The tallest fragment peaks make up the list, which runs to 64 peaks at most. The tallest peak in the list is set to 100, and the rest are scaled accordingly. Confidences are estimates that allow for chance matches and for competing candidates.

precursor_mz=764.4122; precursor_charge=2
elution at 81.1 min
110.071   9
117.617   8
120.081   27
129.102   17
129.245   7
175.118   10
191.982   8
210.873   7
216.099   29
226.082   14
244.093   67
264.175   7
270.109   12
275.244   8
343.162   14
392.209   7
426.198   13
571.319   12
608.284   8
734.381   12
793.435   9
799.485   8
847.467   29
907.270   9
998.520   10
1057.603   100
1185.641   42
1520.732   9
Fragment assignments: y9 1057.603; b2 244.093; y7 847.467; a2 216.099; b3 343.162; b2-H2O 226.082; y6 734.381; y5 571.319; y1 175.118
Best candidate: NEVGAPIIYPDIAR, 0.99
Precursor error: +0.4 ppm
Matched intensity: 56%
Backbone bonds with an ion: 7 of 13
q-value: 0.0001
Order taken from the database: N1-E2, G4-A5, P6-I7, P10-A13

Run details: The digesting enzyme was trypsin.